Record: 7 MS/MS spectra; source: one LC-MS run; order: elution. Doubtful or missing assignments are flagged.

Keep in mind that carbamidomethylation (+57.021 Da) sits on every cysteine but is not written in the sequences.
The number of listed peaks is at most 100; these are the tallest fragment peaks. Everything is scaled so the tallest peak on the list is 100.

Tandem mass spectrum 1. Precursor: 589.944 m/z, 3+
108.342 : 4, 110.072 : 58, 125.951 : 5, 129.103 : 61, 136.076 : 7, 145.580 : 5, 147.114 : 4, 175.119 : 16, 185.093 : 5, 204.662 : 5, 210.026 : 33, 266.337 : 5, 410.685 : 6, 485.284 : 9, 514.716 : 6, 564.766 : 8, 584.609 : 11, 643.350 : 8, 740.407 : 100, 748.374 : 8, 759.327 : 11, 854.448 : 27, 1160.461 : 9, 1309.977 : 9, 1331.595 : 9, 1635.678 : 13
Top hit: KTDEDTSHNPSAPNVR
Confidence: 0.90
Other candidates: none in contention
Molecular formula: C71H114N24O29; Intensity explained: 52%
Assigned peaks:
m/z 175.119: y1 +R
m/z 485.284: y4 +PNV
m/z 643.350: y6 +SA
m/z 740.407: y7 +P
m/z 854.448: y8 +N
m/z 514.716: b9(2+)
m/z 185.093: int PS
m/z 110.072: immonium H

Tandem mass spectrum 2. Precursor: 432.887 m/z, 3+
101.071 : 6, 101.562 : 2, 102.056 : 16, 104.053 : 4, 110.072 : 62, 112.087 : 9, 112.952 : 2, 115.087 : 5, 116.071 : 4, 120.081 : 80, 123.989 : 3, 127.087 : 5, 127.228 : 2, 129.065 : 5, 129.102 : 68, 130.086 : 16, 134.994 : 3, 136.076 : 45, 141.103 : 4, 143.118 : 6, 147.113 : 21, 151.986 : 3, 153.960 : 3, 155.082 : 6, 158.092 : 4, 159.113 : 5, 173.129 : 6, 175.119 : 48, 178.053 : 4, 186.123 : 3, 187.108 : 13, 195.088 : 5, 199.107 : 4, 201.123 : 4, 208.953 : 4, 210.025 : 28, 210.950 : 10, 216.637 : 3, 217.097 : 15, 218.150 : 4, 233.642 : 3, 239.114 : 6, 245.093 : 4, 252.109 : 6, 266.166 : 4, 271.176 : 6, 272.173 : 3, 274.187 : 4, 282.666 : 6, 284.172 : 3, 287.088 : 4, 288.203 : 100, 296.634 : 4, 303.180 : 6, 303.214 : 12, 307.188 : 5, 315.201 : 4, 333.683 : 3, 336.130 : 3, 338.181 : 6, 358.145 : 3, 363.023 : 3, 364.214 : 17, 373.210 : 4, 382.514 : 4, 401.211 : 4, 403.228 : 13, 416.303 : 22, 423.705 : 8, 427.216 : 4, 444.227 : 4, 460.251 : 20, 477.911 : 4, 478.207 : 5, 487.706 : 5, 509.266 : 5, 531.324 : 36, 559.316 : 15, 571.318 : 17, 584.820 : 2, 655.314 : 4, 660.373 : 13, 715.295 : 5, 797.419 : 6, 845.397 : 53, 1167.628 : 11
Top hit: FNHTHTVGDLR
Confidence: 0.98
Other candidates: none in contention
Molecular formula: C56H85N19O17; Intensity explained: 39%
Assigned peaks:
m/z 175.119: y1 +R
m/z 288.203: y2 +L
m/z 403.228: y3 +D
m/z 460.251: y4 +G
m/z 559.316: y5 +V
m/z 660.373: y6 +T
m/z 797.419: y7 +H
m/z 158.092: y1-17
m/z 271.176: y2-17
m/z 509.266: y9-18(2+)
m/z 245.093: b2-17
m/z 427.216: p-17(3+)
m/z 338.181: int HTV
m/z 110.072: immonium H
m/z 112.087: immonium R-17
m/z 120.081: immonium F

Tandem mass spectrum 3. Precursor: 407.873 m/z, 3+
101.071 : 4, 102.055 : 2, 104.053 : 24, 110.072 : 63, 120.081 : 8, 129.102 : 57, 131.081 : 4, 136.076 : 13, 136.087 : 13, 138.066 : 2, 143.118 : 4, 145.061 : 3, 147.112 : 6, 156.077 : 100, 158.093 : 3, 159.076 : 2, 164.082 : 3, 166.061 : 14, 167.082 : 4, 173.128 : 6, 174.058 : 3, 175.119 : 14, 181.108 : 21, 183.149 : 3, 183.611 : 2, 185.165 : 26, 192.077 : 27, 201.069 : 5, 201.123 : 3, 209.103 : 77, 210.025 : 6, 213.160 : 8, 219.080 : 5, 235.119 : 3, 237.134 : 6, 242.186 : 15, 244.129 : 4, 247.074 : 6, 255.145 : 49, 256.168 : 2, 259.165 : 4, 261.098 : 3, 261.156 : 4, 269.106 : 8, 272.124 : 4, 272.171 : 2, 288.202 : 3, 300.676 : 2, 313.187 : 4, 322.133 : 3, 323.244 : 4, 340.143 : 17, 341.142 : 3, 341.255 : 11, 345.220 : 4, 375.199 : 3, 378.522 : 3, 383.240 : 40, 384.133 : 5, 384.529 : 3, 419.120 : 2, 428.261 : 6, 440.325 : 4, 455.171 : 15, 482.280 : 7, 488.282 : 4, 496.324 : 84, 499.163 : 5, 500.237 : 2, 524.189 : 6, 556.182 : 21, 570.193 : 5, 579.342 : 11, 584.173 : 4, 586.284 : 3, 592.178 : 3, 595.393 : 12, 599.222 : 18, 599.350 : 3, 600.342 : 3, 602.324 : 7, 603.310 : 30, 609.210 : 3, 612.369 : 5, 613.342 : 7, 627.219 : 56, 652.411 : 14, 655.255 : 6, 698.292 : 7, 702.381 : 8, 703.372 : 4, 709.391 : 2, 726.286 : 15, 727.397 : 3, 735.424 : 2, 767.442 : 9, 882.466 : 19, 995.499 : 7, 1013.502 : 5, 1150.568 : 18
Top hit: unassigned

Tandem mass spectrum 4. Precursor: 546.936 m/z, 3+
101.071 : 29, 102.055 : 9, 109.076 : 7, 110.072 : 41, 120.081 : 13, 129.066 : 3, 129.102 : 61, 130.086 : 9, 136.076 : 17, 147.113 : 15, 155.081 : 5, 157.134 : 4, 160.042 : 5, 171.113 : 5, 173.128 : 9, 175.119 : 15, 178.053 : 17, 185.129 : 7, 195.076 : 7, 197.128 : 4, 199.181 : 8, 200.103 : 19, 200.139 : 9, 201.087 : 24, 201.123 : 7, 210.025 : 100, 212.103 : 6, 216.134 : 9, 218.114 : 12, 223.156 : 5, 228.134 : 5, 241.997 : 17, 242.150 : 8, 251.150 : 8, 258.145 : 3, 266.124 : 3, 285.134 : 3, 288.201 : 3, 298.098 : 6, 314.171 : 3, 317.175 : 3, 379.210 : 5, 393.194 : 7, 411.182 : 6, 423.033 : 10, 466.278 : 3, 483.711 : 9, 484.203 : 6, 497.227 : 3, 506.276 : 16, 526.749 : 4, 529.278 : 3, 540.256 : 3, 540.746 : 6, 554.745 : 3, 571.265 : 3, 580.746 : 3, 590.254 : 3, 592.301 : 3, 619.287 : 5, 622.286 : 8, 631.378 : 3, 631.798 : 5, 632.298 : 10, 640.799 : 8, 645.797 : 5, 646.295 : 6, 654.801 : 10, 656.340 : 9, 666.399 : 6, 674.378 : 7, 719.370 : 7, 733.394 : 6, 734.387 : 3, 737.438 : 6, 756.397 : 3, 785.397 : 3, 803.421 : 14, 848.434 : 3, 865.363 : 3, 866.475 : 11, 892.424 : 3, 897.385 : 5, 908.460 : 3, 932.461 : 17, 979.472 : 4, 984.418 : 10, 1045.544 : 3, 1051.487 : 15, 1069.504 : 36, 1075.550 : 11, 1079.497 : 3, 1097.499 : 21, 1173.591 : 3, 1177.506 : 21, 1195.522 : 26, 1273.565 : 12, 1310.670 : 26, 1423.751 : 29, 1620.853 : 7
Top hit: not identified

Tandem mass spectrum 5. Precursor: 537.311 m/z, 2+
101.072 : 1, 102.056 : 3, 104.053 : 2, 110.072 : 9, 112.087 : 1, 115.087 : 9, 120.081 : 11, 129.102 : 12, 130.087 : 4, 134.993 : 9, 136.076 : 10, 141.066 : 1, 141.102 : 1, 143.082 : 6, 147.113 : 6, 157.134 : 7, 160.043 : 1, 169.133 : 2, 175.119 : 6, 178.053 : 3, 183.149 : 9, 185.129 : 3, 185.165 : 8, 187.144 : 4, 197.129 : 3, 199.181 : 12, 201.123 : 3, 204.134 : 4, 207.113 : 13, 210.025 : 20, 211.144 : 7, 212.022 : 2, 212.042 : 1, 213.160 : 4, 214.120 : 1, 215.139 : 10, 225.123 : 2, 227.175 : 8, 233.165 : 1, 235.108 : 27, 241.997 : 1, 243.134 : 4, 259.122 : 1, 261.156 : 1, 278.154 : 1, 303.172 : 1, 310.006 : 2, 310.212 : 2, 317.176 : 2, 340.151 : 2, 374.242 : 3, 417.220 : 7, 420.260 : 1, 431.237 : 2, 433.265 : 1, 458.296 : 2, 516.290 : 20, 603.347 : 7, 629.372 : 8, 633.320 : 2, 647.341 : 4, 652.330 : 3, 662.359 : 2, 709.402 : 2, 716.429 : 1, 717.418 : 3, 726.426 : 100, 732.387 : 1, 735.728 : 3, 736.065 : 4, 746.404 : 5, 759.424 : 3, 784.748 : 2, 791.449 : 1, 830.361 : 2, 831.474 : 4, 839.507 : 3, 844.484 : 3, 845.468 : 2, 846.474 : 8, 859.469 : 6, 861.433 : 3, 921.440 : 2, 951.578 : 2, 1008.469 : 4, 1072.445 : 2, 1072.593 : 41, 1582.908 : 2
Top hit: YAIPIVGQGR
Confidence: 0.90
Other candidates: none in contention
Molecular formula: C49H80N14O13; Intensity explained: 37%
Assigned peaks:
m/z 175.119: y1 +R
m/z 417.220: y4 +GQG
m/z 516.290: y5 +V
m/z 629.372: y6 +I
m/z 726.426: y7 +P
m/z 839.507: y8 +I
m/z 420.260: y8(2+)
m/z 235.108: b2 +YA
m/z 709.402: y7-17
m/z 207.113: a2
m/z 310.212: int PIV
m/z 101.072: immonium Q
m/z 112.087: immonium R-17
m/z 136.076: immonium Y

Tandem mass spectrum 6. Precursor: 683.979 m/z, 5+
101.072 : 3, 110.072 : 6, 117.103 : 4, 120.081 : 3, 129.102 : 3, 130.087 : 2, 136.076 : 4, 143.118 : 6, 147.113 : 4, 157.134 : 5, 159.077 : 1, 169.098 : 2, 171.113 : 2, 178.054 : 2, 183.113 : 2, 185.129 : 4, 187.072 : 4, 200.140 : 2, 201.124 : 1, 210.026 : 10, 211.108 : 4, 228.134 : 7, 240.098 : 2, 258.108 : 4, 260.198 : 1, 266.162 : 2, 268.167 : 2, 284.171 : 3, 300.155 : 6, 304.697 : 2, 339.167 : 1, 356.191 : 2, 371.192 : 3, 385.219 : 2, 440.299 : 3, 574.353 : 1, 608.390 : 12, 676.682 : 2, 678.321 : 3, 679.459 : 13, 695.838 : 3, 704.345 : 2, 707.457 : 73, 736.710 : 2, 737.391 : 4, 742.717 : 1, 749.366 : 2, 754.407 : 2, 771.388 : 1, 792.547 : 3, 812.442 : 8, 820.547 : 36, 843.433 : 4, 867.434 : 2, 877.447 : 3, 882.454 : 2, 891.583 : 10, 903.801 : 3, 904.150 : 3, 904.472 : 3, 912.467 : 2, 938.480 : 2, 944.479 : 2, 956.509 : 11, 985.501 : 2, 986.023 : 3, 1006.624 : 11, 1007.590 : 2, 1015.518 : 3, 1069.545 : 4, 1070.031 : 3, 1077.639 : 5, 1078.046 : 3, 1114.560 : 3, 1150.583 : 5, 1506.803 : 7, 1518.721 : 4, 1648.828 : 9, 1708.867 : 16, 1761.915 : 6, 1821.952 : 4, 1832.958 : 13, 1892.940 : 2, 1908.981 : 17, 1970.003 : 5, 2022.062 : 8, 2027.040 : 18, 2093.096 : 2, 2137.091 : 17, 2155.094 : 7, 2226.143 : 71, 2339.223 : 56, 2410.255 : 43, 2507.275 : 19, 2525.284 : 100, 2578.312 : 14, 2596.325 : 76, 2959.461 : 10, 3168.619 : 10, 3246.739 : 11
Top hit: no confident match
Seems to contain ions of: VQQVECNVHNLALSLSDTRHDFLYNSLLK [z=5] - y1 147.113, b2 228.134, y2 260.198, b3 356.191, y5 574.353, y12 1506.803, y14 1708.867, y15 1821.952, y16 1908.981, y17 2022.062, y18 2093.096, y25 2959.461

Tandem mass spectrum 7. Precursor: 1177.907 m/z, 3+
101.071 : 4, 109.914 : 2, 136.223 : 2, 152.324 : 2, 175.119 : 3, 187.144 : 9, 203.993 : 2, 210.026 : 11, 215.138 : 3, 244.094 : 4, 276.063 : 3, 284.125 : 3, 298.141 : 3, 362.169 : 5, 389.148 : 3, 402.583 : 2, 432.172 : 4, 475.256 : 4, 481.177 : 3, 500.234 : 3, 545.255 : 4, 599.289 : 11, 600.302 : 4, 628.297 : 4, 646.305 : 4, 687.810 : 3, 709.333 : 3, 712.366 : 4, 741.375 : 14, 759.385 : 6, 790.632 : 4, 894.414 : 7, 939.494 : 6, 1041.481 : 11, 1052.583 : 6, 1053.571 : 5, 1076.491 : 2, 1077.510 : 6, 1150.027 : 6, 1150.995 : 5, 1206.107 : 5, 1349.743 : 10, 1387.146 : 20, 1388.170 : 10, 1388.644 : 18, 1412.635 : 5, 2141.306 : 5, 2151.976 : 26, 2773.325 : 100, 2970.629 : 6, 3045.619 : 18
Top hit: TLTSDQLPTYLFPADATHFINDLESTCYGLK
Confidence: 0.60
Other candidates: none in contention
Assigned peaks:
m/z 1412.635: y12
m/z 2151.976: y19
m/z 1076.491: y19(2+)
m/z 1150.027: y20(2+) +F
m/z 2773.325: y24
m/z 1387.146: y24(2+)
m/z 215.138: b2 +TL
m/z 646.305: b6
m/z 759.385: b7 +L
m/z 362.169: y6-18(2+)
m/z 500.234: b5-18
m/z 628.297: b6-18
m/z 741.375: b7-18
m/z 939.494: b9-18
m/z 187.144: a2
m/z 432.172: int TSDQ
m/z 101.071: immonium Q

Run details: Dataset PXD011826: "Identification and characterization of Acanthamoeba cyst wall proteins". The sample was prepared from Acanthamoeba castellanii str. Neff. Conditions of this sample: strain: Neff; material: purified mature cyst walls. Protease for the digest: trypsin.